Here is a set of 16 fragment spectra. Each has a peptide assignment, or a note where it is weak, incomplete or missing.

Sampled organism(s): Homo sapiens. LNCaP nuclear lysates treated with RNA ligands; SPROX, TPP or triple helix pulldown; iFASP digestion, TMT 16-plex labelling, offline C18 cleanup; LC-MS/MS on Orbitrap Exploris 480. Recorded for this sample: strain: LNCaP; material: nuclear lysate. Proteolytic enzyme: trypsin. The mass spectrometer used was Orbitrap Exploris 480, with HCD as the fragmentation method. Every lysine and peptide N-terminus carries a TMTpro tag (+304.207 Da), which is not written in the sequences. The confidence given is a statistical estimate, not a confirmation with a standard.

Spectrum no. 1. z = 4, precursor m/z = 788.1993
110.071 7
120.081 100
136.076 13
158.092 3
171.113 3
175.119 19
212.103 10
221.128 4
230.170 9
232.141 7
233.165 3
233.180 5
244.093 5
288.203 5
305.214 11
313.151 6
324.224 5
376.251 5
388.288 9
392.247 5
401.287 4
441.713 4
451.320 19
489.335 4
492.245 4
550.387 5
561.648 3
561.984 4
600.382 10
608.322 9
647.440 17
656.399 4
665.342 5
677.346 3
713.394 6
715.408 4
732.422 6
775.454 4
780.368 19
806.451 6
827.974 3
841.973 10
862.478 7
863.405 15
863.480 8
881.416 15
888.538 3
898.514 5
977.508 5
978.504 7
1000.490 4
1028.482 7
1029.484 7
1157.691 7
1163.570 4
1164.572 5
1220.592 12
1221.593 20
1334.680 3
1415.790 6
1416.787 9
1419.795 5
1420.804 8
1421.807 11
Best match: ALQDFKEGNAIFTFPNTPVK
Estimated probability: 99%
Could also be: nothing close
Mods: only the fixed ones | Elemental formula: C128[13C]21H232N28[15N]6O39 | Precursor error: -2.0 ppm | Bonds covered: 10 of 19 | Residues the ladder does not order: Q3-D4, F5-K6, E7-N9, F12-T17
Fragment matches: 120.081 imm. F, 305.214 tag ion, 313.151 internal-PNT, 324.224 y3^2+, 376.251 b1, 451.320 y1, 489.335 b2, 550.387 y2, 647.440 y3, 656.399 b6^2+, 732.422 b4, 806.451 b9^2+, 841.973 b10^2+, 898.514 b11^2+

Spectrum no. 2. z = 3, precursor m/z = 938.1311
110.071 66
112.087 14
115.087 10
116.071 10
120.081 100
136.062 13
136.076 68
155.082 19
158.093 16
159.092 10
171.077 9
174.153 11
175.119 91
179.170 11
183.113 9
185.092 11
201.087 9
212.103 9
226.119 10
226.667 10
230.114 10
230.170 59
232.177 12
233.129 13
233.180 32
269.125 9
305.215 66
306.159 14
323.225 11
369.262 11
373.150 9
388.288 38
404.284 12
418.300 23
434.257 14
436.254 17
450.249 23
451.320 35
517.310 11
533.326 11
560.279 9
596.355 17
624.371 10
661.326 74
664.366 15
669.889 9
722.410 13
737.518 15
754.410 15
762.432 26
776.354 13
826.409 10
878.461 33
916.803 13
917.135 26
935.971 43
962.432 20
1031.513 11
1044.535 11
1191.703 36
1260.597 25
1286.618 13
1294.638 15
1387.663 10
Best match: EVMVDDRLVTM(ox)QIWDTAGQER
Estimated probability: 90%
Could also be: nothing close
Mods: oxidation on M11 | Elemental formula: C113[13C]7H195N31[15N]2O40S2 | Precursor error: -5.0 ppm | Bonds covered: 9 of 20 | Residues the ladder does not order: V4-D5, D6-I13, A17-E20
Fragment matches: 112.087 imm. R-17, 158.093 y1-17, 159.092 imm. W, 175.119 y1, 212.103 internal-TAG-18, 230.114 internal-TAG, 305.215 tag ion, 369.262 internal-RLV, 434.257 b1, 533.326 b2, 560.279 y5, 661.326 y6, 664.366 b3, 776.354 y7, 878.461 b5, 916.803 precursor-64^3+, 917.135 precursor-64^3+ 13C, 962.432 y8, 1286.618 y11-64, 1387.663 y12-64

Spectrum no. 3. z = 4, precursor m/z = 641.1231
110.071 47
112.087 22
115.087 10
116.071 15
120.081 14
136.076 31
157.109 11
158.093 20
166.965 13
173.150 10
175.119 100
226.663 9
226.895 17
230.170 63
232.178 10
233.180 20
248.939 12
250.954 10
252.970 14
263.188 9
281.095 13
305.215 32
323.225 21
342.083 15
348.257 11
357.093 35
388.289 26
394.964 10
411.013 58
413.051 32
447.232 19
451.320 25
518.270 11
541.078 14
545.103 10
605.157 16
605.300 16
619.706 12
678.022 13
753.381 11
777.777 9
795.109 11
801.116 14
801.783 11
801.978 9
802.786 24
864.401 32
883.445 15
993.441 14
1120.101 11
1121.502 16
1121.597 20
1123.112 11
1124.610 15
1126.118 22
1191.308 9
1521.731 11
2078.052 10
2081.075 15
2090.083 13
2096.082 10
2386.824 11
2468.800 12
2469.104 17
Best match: KALSKQEMQSAGSQR
Estimated probability: 99%
Could also be: nothing close
Mods: only the fixed ones | Elemental formula: C90[13C]21H192N26[15N]6O33S | Precursor error: +2.2 ppm | Bonds covered: 7 of 14 | Residues the ladder does not order: K1-K5, M8-Q9, G12-Q14
Fragment matches: 112.087 imm. R-17, 157.109 y1-18, 158.093 y1-17, 175.119 y1, 305.215 tag ion, 447.232 y4, 518.270 y5, 605.300 y6, 864.401 y8, 993.441 y9, 1121.502 y10

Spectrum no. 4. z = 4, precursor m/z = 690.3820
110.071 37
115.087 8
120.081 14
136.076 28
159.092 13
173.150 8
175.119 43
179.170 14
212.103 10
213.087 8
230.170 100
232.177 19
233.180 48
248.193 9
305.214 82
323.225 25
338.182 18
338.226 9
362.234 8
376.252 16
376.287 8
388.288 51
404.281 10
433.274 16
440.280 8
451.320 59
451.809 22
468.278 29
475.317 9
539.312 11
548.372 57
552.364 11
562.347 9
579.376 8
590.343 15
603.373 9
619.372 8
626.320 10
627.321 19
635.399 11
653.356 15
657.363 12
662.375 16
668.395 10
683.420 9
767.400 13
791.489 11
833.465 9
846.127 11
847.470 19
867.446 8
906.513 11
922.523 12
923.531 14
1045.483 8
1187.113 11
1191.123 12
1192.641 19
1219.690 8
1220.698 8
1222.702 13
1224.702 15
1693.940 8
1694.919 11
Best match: YANNSNYKNDVM(ox)IRK
Estimated probability: 90%
Could also be: nothing close
Mods: oxidation on M12 | Elemental formula: C102[13C]21H199N27[15N]6O35S | Precursor error: -2.3 ppm | Bonds covered: 5 of 14 | Residues the ladder does not order: S5-R14
Fragment matches: 136.076 imm. Y, 305.214 tag ion, 440.280 a1, 451.320 y1, 468.278 b1, 539.312 b2, 653.356 b3, 767.400 b4

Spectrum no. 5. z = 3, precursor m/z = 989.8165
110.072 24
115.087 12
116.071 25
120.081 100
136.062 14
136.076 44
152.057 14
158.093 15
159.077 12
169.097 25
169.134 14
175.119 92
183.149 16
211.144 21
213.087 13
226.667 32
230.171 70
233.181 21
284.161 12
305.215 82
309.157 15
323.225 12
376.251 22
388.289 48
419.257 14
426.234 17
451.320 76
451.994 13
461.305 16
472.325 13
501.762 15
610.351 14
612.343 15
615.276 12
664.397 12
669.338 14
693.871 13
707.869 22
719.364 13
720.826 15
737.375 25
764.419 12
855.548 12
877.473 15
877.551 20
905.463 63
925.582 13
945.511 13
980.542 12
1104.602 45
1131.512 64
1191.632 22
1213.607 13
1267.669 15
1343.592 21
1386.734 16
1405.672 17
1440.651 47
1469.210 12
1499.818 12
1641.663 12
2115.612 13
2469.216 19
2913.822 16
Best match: FENDRTISFIPPDGEFELMSYR
Estimated probability: 90%
Could also be: nothing close
Mods: only the fixed ones | Elemental formula: C128[13C]7H200N30[15N]2O41S | Precursor error: -5.7 ppm | Bonds covered: 7 of 21 | Residues the ladder does not order: F1-S8, P12-D13, G14-E17, L18-Y21
Fragment matches: 120.081 imm. F, 136.076 imm. Y, 158.093 y1-17, 175.119 y1, 305.215 tag ion, 669.338 y5, 707.869 b9^2+, 720.826 y12^2+, 764.419 b10^2+, 1131.512 y9, 1267.669 b8, 1343.592 y11, 1440.651 y12

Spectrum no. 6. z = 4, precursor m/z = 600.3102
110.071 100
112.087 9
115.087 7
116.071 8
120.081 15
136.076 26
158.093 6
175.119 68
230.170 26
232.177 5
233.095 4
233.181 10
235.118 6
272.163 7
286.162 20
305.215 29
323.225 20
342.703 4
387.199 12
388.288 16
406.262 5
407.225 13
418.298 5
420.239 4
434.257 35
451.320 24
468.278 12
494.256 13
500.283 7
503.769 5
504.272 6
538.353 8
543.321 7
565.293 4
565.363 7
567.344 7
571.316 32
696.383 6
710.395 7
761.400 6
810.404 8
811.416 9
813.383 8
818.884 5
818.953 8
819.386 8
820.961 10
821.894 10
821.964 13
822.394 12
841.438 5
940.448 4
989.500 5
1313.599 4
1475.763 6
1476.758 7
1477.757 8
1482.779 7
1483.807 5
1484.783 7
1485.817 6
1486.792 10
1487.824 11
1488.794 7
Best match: EHLEM(ox)ELEKAEMER
Estimated probability: 45%
Could also be: EHLEMELEKAEM(ox)ER (40%)
The doubt is over which residue is modified.
Fragment matches under the best match: 110.071 imm. H, 112.087 imm. R-17, 158.093 y1-17, 175.119 y1, 286.162 b2^2+, 305.215 tag ion, 342.703 b3^2+, 406.262 a1, 407.225 b4^2+, 434.257 b1, 543.321 a2, 571.316 b2

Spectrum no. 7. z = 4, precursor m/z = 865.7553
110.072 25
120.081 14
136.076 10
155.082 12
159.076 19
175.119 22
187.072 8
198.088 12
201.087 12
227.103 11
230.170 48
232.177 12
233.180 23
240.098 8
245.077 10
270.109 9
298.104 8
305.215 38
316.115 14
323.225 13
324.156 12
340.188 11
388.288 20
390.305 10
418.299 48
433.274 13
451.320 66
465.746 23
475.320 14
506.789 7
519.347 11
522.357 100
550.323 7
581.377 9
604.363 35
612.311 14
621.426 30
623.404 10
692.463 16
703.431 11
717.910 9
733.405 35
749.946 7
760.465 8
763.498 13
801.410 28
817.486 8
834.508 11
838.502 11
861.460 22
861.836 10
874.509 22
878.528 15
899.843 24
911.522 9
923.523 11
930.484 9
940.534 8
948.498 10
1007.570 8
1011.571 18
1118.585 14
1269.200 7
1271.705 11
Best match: QLEEKEKLLATEQEDAAVAK
Estimated probability: 90%
Could also be: nothing close
Mods: only the fixed ones | Elemental formula: C128[13C]28H263N29[15N]8O48 | Precursor error: -1.7 ppm | Bonds covered: 8 of 19 | Residues the ladder does not order: L2-Q13
Fragment matches: 298.104 internal-EDA-18, 305.215 tag ion, 316.115 internal-EDA, 433.274 b1, 451.320 y1, 522.357 y2, 621.426 y3, 692.463 y4, 763.498 y5, 878.528 y6, 899.843 b15^3+, 923.523 b16^3+, 1007.570 y7

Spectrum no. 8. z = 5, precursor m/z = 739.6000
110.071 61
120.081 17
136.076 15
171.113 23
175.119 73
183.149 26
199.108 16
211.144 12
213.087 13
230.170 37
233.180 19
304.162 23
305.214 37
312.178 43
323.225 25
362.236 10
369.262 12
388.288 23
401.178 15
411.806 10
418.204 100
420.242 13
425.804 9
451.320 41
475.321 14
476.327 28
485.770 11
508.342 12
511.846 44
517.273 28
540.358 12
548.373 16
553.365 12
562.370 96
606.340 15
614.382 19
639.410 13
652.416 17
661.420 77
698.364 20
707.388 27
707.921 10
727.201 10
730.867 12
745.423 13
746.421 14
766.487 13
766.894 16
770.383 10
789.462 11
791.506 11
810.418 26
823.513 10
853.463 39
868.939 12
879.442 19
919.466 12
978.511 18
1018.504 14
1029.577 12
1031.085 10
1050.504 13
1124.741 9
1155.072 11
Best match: KLTATPTPLGGMTGFHM(ox)QTEDRTM(ox)K
Estimated probability: 50%
Could also be: KLTATPTPLGGM(ox)TGFHMQTEDRTM(ox)K (20%); KLTATPTPLGGM(ox)TGFHM(ox)QTEDRTMK (20%)
The doubt is over which residue is modified.
Fragment matches under the best match: 110.071 imm. H, 120.081 imm. F, 305.214 tag ion, 369.262 b1^2+, 401.178 internal-EDR, 425.804 b2^2+, 451.320 y1, 476.327 b3^2+, 485.770 y5^2+, 511.846 b4^2+, 553.365 b5-18^2+, 562.370 b5^2+, 652.416 b7-18^2+, 661.420 b7^2+, 766.487 b9^2+, 791.506 y4-64, 823.513 b11^2+

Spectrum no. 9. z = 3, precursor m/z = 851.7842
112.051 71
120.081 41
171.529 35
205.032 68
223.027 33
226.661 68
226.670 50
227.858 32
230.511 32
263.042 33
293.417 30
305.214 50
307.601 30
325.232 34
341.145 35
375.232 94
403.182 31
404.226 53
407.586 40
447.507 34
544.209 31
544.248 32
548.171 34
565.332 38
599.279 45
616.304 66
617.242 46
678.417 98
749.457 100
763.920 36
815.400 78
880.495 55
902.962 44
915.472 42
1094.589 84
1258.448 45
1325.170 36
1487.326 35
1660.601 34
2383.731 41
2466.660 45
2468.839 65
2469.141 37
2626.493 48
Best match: M(ox)LIAMVDVIFADVAQPDQTR
Estimated probability: 90%
Could also be: nothing close
Mods: oxidation on M1 | Elemental formula: C106[13C]7H186N26[15N]2O34S2 | Precursor error: +0.2 ppm | Bonds covered: 8 of 19 | Residues the ladder does not order: M1-L2, V6-D7, V8-V13, A14-Q15, P16-D17, Q18-R20
Fragment matches: 120.081 imm. F, 305.214 tag ion, 341.145 internal-QPD, 404.226 y3, 565.332 b2, 599.279 y5-17, 616.304 y5, 678.417 b3, 749.457 b4, 815.400 y7, 880.495 b5, 1094.589 b7

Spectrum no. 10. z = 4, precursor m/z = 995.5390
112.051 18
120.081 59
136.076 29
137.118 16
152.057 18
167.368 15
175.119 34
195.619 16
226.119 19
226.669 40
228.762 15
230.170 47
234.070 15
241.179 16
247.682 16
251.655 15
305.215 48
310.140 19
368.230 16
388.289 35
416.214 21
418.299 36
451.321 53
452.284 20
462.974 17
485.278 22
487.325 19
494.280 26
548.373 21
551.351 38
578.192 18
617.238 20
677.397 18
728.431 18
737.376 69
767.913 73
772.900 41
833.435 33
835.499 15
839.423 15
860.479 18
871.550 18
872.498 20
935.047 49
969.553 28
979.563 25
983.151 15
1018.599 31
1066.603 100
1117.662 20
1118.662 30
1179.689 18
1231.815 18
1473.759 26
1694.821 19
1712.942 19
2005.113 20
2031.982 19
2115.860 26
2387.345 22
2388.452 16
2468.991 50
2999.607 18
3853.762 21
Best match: NRPLSDEELDAMFPEGYKVLPPPAGYVPIR
Estimated probability: 90%
Could also be: nothing close
Mods: only the fixed ones | Elemental formula: C170[13C]14H286N40[15N]4O51S | Precursor error: +1.5 ppm | Bonds covered: 8 of 29 | Residues the ladder does not order: N1-D6, E7-D10, M12-V19, P23-I29
Fragment matches: 120.081 imm. F, 136.076 imm. Y, 175.119 y1, 226.119 internal-PAG, 305.215 tag ion, 368.230 y3-17, 485.278 y9^2+, 494.280 b6^2+, 737.376 b10^2+, 772.900 b11^2+, 872.498 y8, 969.553 y9, 1066.603 y10, 1179.689 y11, 1473.759 b10, 2031.982 b15-17

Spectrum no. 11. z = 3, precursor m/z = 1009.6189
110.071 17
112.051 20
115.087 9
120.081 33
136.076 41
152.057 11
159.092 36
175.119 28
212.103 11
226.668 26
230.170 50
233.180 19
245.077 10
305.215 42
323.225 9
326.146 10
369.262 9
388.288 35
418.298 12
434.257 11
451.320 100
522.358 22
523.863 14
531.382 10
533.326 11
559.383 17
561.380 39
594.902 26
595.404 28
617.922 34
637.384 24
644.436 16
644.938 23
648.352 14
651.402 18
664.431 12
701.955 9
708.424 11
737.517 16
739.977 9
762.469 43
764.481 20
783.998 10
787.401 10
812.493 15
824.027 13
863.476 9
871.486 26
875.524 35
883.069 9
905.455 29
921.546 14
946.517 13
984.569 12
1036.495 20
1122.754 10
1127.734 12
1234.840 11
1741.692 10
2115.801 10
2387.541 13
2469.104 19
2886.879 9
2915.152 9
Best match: LLKASIPFSVVGSNQLIEAK
Estimated probability: 90%
Could also be: nothing close
Mods: only the fixed ones | Elemental formula: C121[13C]21H239N27[15N]6O37 | Precursor error: -0.4 ppm | Bonds covered: 9 of 19 | Residues the ladder does not order: K3-S5, P7-F8, S9-L16
Fragment matches: 120.081 imm. F, 305.215 tag ion, 418.298 b1, 451.320 y1, 522.358 y2, 531.382 b2, 561.380 b5^2+, 617.922 b6^2+, 651.402 y3, 739.977 b8^2+, 764.481 y4, 824.027 b10-18^2+, 1234.840 b6

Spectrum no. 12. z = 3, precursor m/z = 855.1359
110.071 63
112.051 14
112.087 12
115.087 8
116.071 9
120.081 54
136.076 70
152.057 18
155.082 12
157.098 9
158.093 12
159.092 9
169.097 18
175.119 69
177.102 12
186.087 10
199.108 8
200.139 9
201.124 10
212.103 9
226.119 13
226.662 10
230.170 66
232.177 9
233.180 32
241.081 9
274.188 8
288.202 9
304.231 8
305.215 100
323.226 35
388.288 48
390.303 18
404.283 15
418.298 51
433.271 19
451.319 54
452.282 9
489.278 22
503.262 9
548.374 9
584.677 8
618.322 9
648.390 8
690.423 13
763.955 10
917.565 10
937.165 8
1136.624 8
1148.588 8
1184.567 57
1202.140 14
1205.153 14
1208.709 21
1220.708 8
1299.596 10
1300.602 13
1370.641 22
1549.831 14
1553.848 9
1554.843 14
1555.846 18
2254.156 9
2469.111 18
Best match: LTELKADFQYQESNLR
Estimated probability: 99%
Could also be: nothing close
Mods: only the fixed ones | Elemental formula: C102[13C]14H185N25[15N]4O35 | Precursor error: -3.1 ppm | Bonds covered: 10 of 15 | Residues the ladder does not order: T2-E3, L4-K5, Q9-Q11, S13-N14
Fragment matches: 112.087 imm. R-17, 120.081 imm. F, 136.076 imm. Y, 158.093 y1-17, 175.119 y1, 288.202 y2, 305.215 tag ion, 390.303 a1, 418.298 b1, 489.278 y4, 618.322 y5, 648.390 b3, 690.423 b7^2+, 763.955 b8^2+, 1184.567 y9, 1299.596 y10, 1300.602 y10 13C, 1370.641 y11

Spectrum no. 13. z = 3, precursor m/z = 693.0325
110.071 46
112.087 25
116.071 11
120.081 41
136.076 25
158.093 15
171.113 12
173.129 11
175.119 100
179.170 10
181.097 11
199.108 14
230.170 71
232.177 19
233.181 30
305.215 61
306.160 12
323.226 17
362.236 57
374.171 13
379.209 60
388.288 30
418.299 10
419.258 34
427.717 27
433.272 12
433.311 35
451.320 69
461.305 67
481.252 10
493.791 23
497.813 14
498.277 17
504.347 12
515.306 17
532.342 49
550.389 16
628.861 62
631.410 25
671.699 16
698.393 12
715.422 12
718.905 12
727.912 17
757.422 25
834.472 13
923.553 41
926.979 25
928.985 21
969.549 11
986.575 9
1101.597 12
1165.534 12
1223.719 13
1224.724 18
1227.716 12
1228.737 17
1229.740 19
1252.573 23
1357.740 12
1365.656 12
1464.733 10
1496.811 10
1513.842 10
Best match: NIVLSGGSTM(ox)FRDFGR
Estimated probability: 90%
Could also be: nothing close
Mods: oxidation on M10 | Elemental formula: C84[13C]7H146N24[15N]2O27S | Precursor error: +0.5 ppm | Bonds covered: 5 of 15 | Residues the ladder does not order: L4-D13, F14-G15
Fragment matches: 112.087 imm. R-17, 120.081 imm. F, 158.093 y1-17, 175.119 y1, 305.215 tag ion, 379.209 y3, 419.258 b1, 504.347 a2, 532.342 b2, 631.410 b3, 671.699 precursor-64^3+

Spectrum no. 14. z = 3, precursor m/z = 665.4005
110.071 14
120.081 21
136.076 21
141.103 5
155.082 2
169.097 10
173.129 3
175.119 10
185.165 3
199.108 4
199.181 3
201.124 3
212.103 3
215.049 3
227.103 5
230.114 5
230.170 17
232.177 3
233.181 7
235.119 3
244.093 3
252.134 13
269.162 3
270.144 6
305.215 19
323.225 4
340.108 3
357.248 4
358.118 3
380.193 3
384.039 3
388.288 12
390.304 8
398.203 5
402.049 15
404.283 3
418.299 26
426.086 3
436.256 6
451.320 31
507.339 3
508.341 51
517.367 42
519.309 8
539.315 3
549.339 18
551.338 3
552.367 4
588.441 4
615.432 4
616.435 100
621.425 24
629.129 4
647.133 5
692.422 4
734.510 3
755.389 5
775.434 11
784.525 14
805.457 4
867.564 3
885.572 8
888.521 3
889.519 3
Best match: LVVPATQCGSLIGK
Estimated probability: 99%
Could also be: nothing close
Mods: only the fixed ones | Elemental formula: C77[13C]14H158N18[15N]4O24S | Precursor error: -4.7 ppm | Bonds covered: 9 of 13 | Residues the ladder does not order: P4-A5, Q7-S10
Fragment matches: 141.103 internal-PA-28, 169.097 internal-PA, 173.129 internal-SL-28, 201.124 internal-SL, 212.103 internal-TQ-18, 230.114 internal-TQ, 252.134 internal-PAT-18, 270.144 internal-PAT, 305.215 tag ion, 390.304 a1, 398.203 internal-PATQ, 418.299 b1, 451.320 y1, 508.341 y2, 517.367 b2, 588.441 a3, 616.435 b3, 621.425 y3, 734.510 y4, 784.525 b5, 867.564 b6-18, 885.572 b6

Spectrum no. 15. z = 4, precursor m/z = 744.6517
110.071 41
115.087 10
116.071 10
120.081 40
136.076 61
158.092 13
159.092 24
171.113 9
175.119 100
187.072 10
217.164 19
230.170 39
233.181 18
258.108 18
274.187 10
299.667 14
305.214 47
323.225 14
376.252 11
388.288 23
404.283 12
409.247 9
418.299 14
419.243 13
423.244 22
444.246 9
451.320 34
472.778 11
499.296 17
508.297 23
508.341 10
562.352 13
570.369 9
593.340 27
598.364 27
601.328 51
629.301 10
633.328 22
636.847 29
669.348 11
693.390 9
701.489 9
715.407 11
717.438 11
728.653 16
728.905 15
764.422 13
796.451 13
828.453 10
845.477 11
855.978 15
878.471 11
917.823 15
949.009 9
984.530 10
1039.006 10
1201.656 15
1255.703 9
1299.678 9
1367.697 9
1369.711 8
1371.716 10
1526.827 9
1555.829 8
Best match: RM(ox)ATEVAADALGEEWKGYVVR
Estimated probability: 90%
Could also be: nothing close
Mods: oxidation on M2 | Elemental formula: C119[13C]14H213N31[15N]4O39S | Precursor error: -1.8 ppm | Bonds covered: 7 of 20 | Residues the ladder does not order: R1-V6, A8-D9, A10-L11, G12-K16, G17-V19
Fragment matches: 136.076 imm. Y, 158.092 y1-17, 159.092 imm. W, 175.119 y1, 258.108 internal-AAD, 274.187 y2, 305.214 tag ion, 593.340 y5, 633.328 b9^2+, 728.653 precursor-64^4+, 728.905 precursor-64^4+ 13C, 845.477 b5-64, 855.978 y12^2+, 949.009 y14^2+, 984.530 y15^2+, 1201.656 b9-64, 1526.827 y10

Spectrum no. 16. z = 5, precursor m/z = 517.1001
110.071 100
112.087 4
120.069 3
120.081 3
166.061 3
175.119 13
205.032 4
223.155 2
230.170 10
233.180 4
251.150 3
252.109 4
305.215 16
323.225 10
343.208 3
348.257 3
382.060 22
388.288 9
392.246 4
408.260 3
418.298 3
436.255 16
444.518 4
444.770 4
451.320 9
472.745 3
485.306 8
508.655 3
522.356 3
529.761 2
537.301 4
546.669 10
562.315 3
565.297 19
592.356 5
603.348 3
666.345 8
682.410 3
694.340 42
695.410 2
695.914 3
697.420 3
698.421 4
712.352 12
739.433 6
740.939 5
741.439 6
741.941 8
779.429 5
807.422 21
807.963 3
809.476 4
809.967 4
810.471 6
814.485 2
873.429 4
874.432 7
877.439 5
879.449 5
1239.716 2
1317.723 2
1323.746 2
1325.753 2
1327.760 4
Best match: MEELHNQEVQKRK
Estimated probability: 99%
Could also be: nothing close
Mods: only the fixed ones | Elemental formula: C93[13C]21H192N26[15N]6O32S | Precursor error: +0.5 ppm | Bonds covered: 7 of 12 | Residues the ladder does not order: Q7-R12
Fragment matches: 110.071 imm. H, 112.087 imm. R-17, 223.155 internal-LH-28, 251.150 internal-LH, 252.109 internal-HN, 305.215 tag ion, 408.260 a1, 436.255 b1, 451.320 y1, 472.745 b5^2+, 508.655 y7^3+, 529.761 b6^2+, 537.301 a2, 546.669 y8^3+, 565.297 b2, 592.356 y9^3+, 666.345 a3, 694.340 b3, 779.429 a4, 807.422 b4